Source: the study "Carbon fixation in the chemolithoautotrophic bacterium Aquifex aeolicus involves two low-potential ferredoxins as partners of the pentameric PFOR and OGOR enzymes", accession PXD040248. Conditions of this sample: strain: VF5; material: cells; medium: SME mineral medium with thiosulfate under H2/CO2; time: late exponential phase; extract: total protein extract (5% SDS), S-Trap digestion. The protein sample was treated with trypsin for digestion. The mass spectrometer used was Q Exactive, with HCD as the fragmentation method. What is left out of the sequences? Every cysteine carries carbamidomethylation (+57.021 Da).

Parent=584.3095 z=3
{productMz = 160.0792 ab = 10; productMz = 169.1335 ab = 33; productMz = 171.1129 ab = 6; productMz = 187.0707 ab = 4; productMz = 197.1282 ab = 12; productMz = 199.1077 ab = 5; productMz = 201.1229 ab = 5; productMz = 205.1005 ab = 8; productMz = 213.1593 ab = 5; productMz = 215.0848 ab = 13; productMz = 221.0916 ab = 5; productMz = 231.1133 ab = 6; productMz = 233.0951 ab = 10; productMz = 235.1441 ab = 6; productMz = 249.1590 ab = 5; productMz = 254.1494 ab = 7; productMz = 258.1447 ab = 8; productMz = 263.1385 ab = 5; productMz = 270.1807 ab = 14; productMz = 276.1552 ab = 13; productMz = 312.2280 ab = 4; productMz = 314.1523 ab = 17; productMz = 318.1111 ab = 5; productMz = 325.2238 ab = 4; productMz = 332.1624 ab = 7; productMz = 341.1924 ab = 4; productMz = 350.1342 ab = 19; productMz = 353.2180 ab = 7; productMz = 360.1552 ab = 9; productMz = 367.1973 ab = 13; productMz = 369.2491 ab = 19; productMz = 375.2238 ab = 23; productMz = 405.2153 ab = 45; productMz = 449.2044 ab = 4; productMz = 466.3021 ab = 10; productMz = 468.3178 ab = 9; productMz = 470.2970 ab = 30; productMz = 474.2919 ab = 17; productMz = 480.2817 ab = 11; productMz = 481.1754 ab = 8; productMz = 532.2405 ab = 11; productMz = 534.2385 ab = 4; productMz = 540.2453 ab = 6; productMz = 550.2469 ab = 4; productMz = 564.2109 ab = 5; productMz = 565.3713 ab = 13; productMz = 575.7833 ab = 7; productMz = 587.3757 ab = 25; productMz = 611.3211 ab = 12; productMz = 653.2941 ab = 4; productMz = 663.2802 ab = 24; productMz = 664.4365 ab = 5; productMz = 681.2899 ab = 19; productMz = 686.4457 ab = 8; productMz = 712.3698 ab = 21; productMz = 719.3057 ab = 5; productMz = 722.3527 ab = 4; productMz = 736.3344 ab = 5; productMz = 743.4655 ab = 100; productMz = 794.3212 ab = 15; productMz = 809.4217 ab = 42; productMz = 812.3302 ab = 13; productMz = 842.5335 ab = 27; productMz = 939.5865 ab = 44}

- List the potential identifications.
  MTVYGEMPVGVLVVEK
Estimated confidence: 0.99

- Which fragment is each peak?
  y2 (276.1552), y3 (375.2238), y4 (474.2919), y5 (587.3757), y6 (686.4457), y7 (743.4655), y8 (842.5335), y9 (939.5865), y9++ (470.2970), b2 (233.0951), b3 (332.1624), b6 (681.2899), b7 (812.3302), y2-H2O (258.1447), b2-H2O (215.0848), b3-H2O (314.1523), b5-H2O (534.2385), b6-H2O (663.2802), b7-H2O (794.3212), a2 (205.1005), a6 (653.2941), int. PV-CO (169.1335), int. GE (187.0707), int. PV (197.1282), int. TV (201.1229), int. VL (213.1593), int. YG (221.0916), int. VY-CO (235.1441), int. PVG (254.1494), int. VY (263.1385), int. GVL (270.1807), int. VLV (312.2280), int. GEM (318.1111), int. YGE (350.1342), int. PVGV (353.2180), int. VGVL (369.2491), int. VYGE (449.2044), int. PVGVL (466.3021), int. YGEM (481.1754), int. PVGVLV (565.3713)

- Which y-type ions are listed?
  y2, y3, y4, y5, y6, y7, y8 and y9.

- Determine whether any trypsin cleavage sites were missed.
  None were missed.